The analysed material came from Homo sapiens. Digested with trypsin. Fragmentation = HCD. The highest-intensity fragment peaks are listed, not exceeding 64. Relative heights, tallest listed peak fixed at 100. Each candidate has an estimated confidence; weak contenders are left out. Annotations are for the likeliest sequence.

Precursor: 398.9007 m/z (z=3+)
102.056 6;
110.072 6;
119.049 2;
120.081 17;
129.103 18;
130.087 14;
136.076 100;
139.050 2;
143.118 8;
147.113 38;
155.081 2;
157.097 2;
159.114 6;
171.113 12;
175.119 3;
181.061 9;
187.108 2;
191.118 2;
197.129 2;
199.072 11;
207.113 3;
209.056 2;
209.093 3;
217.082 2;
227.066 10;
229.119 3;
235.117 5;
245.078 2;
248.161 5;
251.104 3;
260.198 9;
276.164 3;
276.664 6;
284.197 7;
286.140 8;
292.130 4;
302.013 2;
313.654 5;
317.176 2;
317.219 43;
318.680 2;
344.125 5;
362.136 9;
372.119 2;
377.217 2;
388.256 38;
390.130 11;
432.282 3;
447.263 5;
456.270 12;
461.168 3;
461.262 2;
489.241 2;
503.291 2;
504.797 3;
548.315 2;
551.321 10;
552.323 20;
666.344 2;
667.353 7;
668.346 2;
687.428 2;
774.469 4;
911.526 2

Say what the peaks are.
147.113 y1, 248.161 y2, 432.282 y4, 774.469 y8, 911.526 y9, 456.270 y9^2, 504.797 y10^2, 548.315 y11^2, 187.108 b2, 129.103 y1-H2O, 130.087 y1-NH3, 447.263 y9-H2O^2, 159.114 a2, 110.072 imm H

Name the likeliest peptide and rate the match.
VSPHSGVVALTK
Probability correct: 99%

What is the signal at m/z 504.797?
The ion y10^2 gives the peak at m/z 504.797; it corresponds to the last 10 residues (PHSGVVALTK), charge 2+.

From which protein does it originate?
Isoform C of Fibulin-1 (FBLN1, P23142-4), residues 635 to 646.